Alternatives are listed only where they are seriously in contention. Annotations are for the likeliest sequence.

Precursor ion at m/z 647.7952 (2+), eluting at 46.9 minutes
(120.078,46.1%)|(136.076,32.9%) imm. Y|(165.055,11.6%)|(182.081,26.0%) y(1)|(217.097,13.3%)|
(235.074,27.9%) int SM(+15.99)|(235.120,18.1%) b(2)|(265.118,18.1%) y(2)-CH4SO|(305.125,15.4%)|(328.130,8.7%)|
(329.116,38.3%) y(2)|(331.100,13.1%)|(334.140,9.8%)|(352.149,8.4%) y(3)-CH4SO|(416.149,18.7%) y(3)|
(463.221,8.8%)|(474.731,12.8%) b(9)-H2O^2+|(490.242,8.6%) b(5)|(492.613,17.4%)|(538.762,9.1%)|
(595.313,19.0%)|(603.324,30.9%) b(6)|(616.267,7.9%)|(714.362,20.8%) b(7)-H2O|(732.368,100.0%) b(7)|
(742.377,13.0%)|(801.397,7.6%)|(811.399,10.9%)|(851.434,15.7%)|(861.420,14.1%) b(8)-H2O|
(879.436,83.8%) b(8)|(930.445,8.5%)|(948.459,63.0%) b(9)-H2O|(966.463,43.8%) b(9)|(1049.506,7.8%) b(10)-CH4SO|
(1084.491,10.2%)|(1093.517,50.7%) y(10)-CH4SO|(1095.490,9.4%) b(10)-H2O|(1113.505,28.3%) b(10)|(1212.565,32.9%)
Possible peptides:
1. HPPTGLEFSM(+15.99)Y | 99%
Modifications: oxidation on M10
Molecular formula: C59H83N13O18S
Error: +4.5 ppm
Share of listed intensity explained: 70%
Bonds covered: 7 of 10
Protein: Cleavage and polyadenylation specificity factor subunit 1 (CPSF1, Q10570)
Position in protein: 9-19
Measured neutral mass: 1293.576 Da
Residues whose order the peaks leave open: H1-P2, P3-G5

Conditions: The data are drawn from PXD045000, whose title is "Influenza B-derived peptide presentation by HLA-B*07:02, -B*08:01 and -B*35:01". The sample derives from Homo sapiens. Conditions of this sample: strain: C1R.B*35:01; material: B-lymphoblastoid cells; genotype: transfected with HLA-B*35:01; treatment: uninfected; extract: HLA class I peptides immunopurified with W6/32 antibody; fraction: pool 5. The peptides under study were measured in the absence of a protease digestion step. The spectra were recorded on Q Exactive.